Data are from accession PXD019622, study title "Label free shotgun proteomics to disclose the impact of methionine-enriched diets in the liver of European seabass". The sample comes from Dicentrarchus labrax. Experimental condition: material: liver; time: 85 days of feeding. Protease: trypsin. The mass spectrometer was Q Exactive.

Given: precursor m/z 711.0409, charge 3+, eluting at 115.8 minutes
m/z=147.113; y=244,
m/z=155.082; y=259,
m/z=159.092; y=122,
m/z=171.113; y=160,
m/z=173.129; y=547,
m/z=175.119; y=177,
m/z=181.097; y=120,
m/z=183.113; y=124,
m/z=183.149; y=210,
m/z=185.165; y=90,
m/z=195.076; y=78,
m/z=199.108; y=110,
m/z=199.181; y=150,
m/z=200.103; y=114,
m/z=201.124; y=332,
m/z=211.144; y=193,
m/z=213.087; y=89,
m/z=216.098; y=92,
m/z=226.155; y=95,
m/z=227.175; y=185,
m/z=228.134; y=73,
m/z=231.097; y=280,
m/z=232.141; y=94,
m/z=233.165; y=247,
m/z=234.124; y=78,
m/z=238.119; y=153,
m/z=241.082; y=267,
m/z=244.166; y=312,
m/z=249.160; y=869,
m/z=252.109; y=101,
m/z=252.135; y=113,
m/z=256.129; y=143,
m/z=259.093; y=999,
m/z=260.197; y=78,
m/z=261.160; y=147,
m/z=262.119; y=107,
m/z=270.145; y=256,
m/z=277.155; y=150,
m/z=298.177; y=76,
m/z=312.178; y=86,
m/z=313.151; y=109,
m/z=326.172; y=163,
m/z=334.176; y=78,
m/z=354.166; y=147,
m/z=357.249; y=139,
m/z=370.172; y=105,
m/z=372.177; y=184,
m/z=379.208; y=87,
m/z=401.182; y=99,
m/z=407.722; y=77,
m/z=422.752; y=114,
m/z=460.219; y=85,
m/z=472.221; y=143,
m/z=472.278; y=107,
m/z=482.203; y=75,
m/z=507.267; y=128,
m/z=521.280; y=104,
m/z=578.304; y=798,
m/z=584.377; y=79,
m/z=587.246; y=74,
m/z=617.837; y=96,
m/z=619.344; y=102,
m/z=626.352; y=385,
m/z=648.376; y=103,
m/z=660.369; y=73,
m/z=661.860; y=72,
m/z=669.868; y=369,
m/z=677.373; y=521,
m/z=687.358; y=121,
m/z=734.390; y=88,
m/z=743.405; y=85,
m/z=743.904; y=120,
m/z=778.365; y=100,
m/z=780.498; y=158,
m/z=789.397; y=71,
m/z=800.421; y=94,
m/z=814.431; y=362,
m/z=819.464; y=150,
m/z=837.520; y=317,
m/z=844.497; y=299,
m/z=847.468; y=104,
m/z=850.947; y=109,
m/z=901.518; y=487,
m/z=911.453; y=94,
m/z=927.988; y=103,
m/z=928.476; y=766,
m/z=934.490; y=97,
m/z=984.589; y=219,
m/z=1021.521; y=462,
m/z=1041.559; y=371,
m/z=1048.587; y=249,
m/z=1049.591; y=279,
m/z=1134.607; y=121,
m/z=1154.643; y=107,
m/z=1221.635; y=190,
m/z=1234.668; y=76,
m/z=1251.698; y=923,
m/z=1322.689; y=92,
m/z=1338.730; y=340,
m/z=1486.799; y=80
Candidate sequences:
- LYGPTNFSPIINHVAQFGR	near certain
Mods: none
Molecular formula: C99H147N27O26
Precursor mass error: -0.1 ppm
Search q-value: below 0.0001
Observed mass: 2130.101 Da
Peak identities:
* 175.119 = y1
* 232.141 = y2
* 238.119 = internal GPT-18
* 249.160 = a2
* 256.129 = internal GPT
* 277.155 = b2
* 298.177 = internal SPI
* 313.151 = internal PTN
* 334.176 = b3
* 370.172 = internal GPTN
* 379.208 = y3
* 407.722 = y7^2+
* 460.219 = internal PTNF
* 507.267 = y4
* 521.280 = y9^2+
* 578.304 = y5
* 617.837 = y11-17^2+
* 626.352 = y11^2+
* 669.868 = y12^2+
* 677.373 = y6
* 734.390 = y13-18^2+
* 743.405 = y13^2+
* 743.904 = y13^2+ isotope
* 800.421 = y14^2+
* 814.431 = y7
* 850.947 = y15^2+
* 911.453 = y8-17
* 927.988 = y17^2+
* 928.476 = y8
* 1041.559 = y9
* 1154.643 = y10
* 1234.668 = y11-17
* 1251.698 = y11
* 1338.730 = y12